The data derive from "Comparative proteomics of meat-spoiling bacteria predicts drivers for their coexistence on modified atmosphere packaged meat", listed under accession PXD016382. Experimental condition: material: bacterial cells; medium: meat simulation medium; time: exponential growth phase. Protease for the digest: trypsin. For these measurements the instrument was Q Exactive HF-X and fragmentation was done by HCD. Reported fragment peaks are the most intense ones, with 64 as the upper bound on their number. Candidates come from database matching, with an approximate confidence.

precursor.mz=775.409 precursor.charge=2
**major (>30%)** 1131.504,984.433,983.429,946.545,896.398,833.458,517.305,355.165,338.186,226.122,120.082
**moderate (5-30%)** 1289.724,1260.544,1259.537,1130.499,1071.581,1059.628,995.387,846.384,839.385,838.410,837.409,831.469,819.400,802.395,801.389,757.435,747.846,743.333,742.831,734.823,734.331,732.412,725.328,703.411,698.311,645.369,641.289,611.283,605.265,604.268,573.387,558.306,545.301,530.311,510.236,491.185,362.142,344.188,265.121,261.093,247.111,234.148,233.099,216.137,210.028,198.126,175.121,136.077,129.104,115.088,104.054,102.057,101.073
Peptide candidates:
#1 METELLTSNDIKR | 0.99
Modified residues: none
Chemical formula: C64H112N18O24S
Cleavages seen: 8 of 12
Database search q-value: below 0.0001
Source protein: Threonylcarbamoyl-AMP synthase (KII88_08925, A0AB35G1F5)
Location: 1-13
Ions assigned: [(833.458, "y7"), (946.545, "y8"), (175.121, "y1"), (261.093, "b2"), (732.412, "y6"), (645.369, "y5"), (1059.628, "y9"), (491.185, "b4"), (233.099, "a2"), (530.311, "y9^2"), (102.057, "imm E"), (362.142, "b3"), (1289.724, "y11"), (104.054, "imm M"), (604.268, "b5"), (344.188, "TEL internal")]